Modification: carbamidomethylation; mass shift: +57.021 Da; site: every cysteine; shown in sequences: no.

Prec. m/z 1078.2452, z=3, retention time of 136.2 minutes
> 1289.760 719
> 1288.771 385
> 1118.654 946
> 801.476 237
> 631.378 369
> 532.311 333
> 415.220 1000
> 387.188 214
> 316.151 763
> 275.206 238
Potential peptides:
  VLSDIAGSTLESAEGTWNLGIGFLAVVAADKK | 60%
  another sequence or form | 40%
Precursor neutral mass: 3231.714 Da
Assignments:
mz,ion
415.220,b4
1118.654,y11
316.151,internal LSD
1288.771,y13
631.378,y6
532.311,y5
275.206,y2
801.476,y8
387.188,internal SDIA

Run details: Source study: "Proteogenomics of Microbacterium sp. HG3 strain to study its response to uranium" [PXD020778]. Sample species: Microbacterium sp. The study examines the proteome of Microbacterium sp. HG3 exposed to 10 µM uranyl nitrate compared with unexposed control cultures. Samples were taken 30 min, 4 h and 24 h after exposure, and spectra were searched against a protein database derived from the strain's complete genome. The proteins were cleaved with trypsin. Measurements were performed with Q Exactive HF as the instrument.